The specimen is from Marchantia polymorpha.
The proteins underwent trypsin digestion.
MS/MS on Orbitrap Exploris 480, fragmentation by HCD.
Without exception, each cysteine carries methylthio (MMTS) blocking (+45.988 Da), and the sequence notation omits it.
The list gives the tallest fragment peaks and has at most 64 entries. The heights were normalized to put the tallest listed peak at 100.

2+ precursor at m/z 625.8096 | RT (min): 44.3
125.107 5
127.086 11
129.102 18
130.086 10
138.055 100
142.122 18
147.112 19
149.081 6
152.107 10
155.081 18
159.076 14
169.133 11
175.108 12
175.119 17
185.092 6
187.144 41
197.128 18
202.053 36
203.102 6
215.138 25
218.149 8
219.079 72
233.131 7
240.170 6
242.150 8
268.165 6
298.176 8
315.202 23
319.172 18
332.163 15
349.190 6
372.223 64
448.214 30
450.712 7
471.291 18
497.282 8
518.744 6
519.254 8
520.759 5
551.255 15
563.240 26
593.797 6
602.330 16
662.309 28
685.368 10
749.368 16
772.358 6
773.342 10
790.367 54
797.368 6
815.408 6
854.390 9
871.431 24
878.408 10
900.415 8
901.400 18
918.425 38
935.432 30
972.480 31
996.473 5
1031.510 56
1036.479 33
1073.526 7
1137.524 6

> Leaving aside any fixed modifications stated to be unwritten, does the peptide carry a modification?
Yes, this peptide carries oxidation on M6.

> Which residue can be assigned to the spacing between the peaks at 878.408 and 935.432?
Gap 57.024: glycine (G), residue mass 57.021.

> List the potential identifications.
LTTGEM[+15.9949]MVGPAK, probability 0.95

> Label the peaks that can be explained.
- y1-H2O, 129.102
- y1-NH3, 130.086
- y1, 147.112
- a2, 187.144
- b2-H2O, 197.128
- b2, 215.138
- y2, 218.149
- b3-H2O, 298.176
- y3, 315.202
- y4, 372.223
- y5, 471.291
- y10++, 518.744
- y6, 602.330
- y7-CH4SO, 685.368
- y7, 749.368
- y9-CH4SO, 871.431
- y8, 878.408
- y9, 935.432
- y10-CH4SO, 972.480
- y10, 1036.479
- y11-CH4SO, 1073.526
- y11, 1137.524